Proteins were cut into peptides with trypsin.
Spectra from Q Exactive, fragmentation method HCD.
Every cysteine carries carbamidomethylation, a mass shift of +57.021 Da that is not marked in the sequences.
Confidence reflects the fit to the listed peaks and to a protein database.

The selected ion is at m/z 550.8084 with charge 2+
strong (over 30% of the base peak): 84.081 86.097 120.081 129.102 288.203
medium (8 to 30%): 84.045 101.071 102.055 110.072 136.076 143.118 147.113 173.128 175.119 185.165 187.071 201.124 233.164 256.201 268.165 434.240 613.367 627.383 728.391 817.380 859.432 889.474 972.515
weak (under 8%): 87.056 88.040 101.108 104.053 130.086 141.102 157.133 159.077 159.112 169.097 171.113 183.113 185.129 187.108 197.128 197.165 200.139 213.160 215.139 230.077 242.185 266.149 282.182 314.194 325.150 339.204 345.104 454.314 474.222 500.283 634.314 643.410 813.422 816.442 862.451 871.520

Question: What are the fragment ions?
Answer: imm(L/I) at 86.097, y2 at 288.203, imm(K-NH3) at 84.081, y7 at 859.432, y1 at 175.119, y5 at 613.367, y8 at 972.515, y6 at 728.391, imm(M) at 104.053, b7 at 813.422, y4 at 500.283, imm(D) at 88.040, a1 at 101.108, b2 at 242.185

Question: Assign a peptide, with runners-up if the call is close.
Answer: KIMDLPDLR (very strong)

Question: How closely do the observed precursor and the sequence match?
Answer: -3.4 ppm, based on a calculated m/z of 550.8103.